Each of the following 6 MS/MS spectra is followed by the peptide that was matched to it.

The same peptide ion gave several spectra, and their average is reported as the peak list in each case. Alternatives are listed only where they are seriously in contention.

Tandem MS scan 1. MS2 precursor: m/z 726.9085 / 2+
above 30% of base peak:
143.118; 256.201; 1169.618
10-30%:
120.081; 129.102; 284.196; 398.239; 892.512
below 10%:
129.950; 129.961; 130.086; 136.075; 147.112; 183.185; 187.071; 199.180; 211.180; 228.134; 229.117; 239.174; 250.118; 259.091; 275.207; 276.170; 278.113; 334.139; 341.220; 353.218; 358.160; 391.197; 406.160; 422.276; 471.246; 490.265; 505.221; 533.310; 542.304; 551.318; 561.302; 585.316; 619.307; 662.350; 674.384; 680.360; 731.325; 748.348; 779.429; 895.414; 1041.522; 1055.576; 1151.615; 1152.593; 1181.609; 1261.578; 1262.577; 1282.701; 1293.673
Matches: {"(+57.02)-LINYLVEEFKK": "high"}
Monoisotopic mass: 1451.8024 Da | Intensity explained: 91%
Fragment assignments:
| m/z | ion |
|---|---|
| 147.112 | y1 |
| 275.207 | y2 |
| 422.276 | y3 |
| 551.318 | y4 |
| 680.360 | y5 |
| 779.429 | y6 |
| 892.512 | y7 |
| 1055.576 | y8 |
| 1169.618 | y9 |
| 585.316 | y9^2 |
| 1282.701 | y10 |
| 284.196 | b2 |
| 398.239 | b3 |
| 561.302 | b4 |
| 674.384 | b5 |
| 129.102 | y1-H2O |
| 130.086 | y1-NH3 |
| 533.310 | y4-H2O |
| 662.350 | y5-H2O |
| 1151.615 | y9-H2O |
| 1152.593 | y9-NH3 |
| 143.118 | a1 |
| 256.201 | a2 |
| 228.134 | int IN |
| 229.117 | int VE |
| 250.118 | int NY-CO |
| 259.091 | int EE |
| 276.170 | int FK |
| 278.113 | int NY |
| 358.160 | int VEE |
| 391.197 | int INY |
| 406.160 | int EEF |
| 471.246 | int LVEE |
| 490.265 | int NYLV |
| 505.221 | int VEEF |
| 120.081 | Imm-F |
| 136.075 | Imm-Y |

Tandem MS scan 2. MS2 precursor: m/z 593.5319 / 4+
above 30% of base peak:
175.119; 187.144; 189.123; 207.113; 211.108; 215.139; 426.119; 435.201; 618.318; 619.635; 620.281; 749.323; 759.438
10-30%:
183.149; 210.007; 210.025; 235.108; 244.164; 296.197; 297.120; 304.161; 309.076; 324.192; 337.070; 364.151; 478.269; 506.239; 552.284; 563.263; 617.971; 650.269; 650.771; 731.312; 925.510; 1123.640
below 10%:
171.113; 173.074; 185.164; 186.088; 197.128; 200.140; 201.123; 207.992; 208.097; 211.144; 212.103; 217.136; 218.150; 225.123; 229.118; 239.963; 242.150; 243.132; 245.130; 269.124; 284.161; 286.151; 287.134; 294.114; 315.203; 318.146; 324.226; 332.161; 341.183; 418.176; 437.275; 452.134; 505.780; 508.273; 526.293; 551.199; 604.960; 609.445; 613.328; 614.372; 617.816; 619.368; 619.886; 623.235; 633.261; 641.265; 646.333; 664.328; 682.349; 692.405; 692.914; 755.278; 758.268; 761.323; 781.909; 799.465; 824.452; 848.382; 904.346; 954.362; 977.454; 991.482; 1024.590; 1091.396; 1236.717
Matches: {"TLC(+57.02)VVQEGFPTYGGLEGGAMER": "fairly high"}
Monoisotopic mass: 2370.0984 Da | Intensity explained: 32%
Fragment assignments:
| m/z | ion |
|---|---|
| 175.119 | y1 |
| 304.161 | y2 |
| 435.201 | y3 |
| 506.239 | y4 |
| 563.263 | y5 |
| 620.281 | y6 |
| 749.323 | y7 |
| 215.139 | b2 |
| 286.151 | y2-H2O |
| 287.134 | y2-NH3 |
| 418.176 | y3-NH3 |
| 731.312 | y7-H2O |
| 197.128 | b2-H2O |
| 187.144 | a2 |
| 186.088 | int GGA |

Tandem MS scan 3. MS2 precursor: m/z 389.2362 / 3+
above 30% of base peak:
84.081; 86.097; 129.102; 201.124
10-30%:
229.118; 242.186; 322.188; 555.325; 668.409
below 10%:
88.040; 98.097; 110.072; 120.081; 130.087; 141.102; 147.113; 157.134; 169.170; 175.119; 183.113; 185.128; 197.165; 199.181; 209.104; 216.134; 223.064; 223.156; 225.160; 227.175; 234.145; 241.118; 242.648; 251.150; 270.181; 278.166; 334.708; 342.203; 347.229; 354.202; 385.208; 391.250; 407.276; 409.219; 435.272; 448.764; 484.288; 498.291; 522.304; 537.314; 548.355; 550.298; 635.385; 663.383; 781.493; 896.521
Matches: {"(+57.02)-VLDLIAHISK": "high"}
Monoisotopic mass: 1164.6867 Da | Intensity explained: 91%
Fragment assignments:
| m/z | ion |
|---|---|
| 147.113 | y1 |
| 234.145 | y2 |
| 347.229 | y3 |
| 484.288 | y4 |
| 242.648 | y4^2 |
| 555.325 | y5 |
| 278.166 | y5^2 |
| 668.409 | y6 |
| 334.708 | y6^2 |
| 781.493 | y7 |
| 391.250 | y7^2 |
| 896.521 | y8 |
| 448.764 | y8^2 |
| 270.181 | b2 |
| 385.208 | b3 |
| 498.291 | b4 |
| 130.087 | y1-NH3 |
| 216.134 | y2-H2O |
| 537.314 | y5-H2O |
| 129.102 | a1 |
| 242.186 | a2 |
| 157.134 | int IA-CO |
| 183.113 | int IS-H2O |
| 185.128 | int IA |
| 199.181 | int LI-CO |
| 201.124 | int IS |
| 209.104 | int AH |
| 223.156 | int HI-CO |
| 227.175 | int LI |
| 229.118 | int LD |
| 251.150 | int HI |
| 322.188 | int IAH |
| 342.203 | int LDL |
| 409.219 | int AHIS |
| 435.272 | int LIAH |
| 84.081 | Imm-K-NH3 |
| 86.097 | Imm-L/I |
| 88.040 | Imm-D |
| 110.072 | Imm-H |

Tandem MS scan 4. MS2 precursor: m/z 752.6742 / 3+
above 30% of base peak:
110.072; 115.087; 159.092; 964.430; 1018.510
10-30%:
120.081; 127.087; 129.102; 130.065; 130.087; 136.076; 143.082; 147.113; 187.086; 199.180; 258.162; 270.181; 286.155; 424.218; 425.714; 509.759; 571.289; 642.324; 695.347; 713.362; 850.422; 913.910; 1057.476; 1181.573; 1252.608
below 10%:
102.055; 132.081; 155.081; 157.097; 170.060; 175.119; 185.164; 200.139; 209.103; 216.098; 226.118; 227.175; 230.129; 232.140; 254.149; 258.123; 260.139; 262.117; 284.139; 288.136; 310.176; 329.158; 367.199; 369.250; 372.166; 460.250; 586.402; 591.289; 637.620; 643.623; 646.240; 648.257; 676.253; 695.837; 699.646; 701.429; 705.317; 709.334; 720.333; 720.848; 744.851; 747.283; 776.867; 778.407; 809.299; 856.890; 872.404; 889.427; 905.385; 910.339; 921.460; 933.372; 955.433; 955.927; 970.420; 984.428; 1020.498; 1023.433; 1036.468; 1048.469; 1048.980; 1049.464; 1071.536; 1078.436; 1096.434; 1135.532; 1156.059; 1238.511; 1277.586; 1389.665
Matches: {"(+43.01)-VWTNC(+57.02)YHAYPAHAAFGGYK": "high"}
Monoisotopic mass: 2255.0007 Da | Intensity explained: 67%
Fragment assignments:
| m/z | ion |
|---|---|
| 147.113 | y1 |
| 310.176 | y2 |
| 367.199 | y3 |
| 424.218 | y4 |
| 571.289 | y5 |
| 642.324 | y6 |
| 713.362 | y7 |
| 850.422 | y8 |
| 425.714 | y8^2 |
| 921.460 | y9 |
| 1018.510 | y10 |
| 509.759 | y10^2 |
| 1181.573 | y11 |
| 591.289 | y11^2 |
| 1252.608 | y12 |
| 1389.665 | y13 |
| 695.347 | y13^2 |
| 776.867 | y14^2 |
| 856.890 | y15^2 |
| 913.910 | y16^2 |
| 964.430 | y17^2 |
| 1057.476 | y18^2 |
| 705.317 | y18^3 |
| 143.082 | b1 |
| 329.158 | b2 |
| 1238.511 | b9 |
| 129.102 | y1-H2O |
| 130.087 | y1-NH3 |
| 905.385 | y16-NH3^2 |
| 955.433 | y17-H2O^2 |
| 955.927 | y17-NH3^2 |
| 1048.469 | y18-H2O^2 |
| 115.087 | a1 |
| 209.103 | int HA |
| 216.098 | int TN |
| 260.139 | int WT-CO |
| 262.117 | int FGG |
| 288.136 | int WT |
| 372.166 | int YHA |
| 110.072 | Imm-H |
| 120.081 | Imm-F |
| 136.076 | Imm-Y |
| 159.092 | Imm-W |
| 1048.980 | y18-H2O^2 iso1 |
| 1049.464 | y18-H2O^2 iso2 |

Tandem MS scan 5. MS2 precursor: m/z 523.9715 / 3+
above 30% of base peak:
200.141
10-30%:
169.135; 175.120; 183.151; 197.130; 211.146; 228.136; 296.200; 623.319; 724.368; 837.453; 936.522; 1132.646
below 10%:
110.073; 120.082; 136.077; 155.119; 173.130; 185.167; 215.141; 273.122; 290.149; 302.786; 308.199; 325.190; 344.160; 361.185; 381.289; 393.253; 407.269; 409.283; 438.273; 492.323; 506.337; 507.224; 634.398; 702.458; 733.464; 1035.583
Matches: {"(+57.02)-GLPIPVVITVYADR": "high"}
Monoisotopic mass: 1568.8926 Da | Intensity explained: 91%
Fragment assignments:
| m/z | ion |
|---|---|
| 175.120 | y1 |
| 290.149 | y2 |
| 361.185 | y3 |
| 623.319 | y5 |
| 724.368 | y6 |
| 837.453 | y7 |
| 936.522 | y8 |
| 1035.583 | y9 |
| 1132.646 | y10 |
| 228.136 | b2 |
| 325.190 | b3 |
| 438.273 | b4 |
| 634.398 | b6 |
| 733.464 | b7 |
| 273.122 | y2-NH3 |
| 344.160 | y3-NH3 |
| 507.224 | y4-NH3 |
| 200.141 | a2 |
| 169.135 | int PV-CO |
| 183.151 | int LP-CO |
| 197.130 | int PV |
| 211.146 | int LP |
| 215.141 | int IT |
| 296.200 | int PVV |
| 308.199 | int PIP |
| 407.269 | int PIPV |
| 409.283 | int IPVV |
| 506.337 | int PIPVV |
| 136.077 | Imm-Y |

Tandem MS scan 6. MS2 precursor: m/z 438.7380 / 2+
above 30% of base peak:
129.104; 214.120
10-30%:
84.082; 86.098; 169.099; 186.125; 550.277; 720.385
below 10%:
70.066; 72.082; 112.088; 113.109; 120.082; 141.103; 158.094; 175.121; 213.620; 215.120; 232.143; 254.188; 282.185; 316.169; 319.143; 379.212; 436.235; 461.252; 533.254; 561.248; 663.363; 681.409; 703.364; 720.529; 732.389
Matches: {"(+57.02)-VGINGFGR": "high"}
Monoisotopic mass: 875.4614 Da | Intensity explained: 84%
Fragment assignments:
| m/z | ion |
|---|---|
| 175.121 | y1 |
| 232.143 | y2 |
| 379.212 | y3 |
| 436.235 | y4 |
| 550.277 | y5 |
| 663.363 | y6 |
| 720.385 | y7 |
| 214.120 | b2 |
| 158.094 | y1-NH3 |
| 533.254 | y5-NH3 |
| 703.364 | y7-NH3 |
| 129.104 | a1 |
| 186.125 | a2 |
| 319.143 | int NGF |
| 72.082 | Imm-V |
| 86.098 | Imm-L/I |
| 112.088 | Imm-R-NH3 |
| 120.082 | Imm-F |
| 215.120 | b2 iso1 |

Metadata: The biological material was derived from Escherichia coli. Peptide fragmentation: HCD.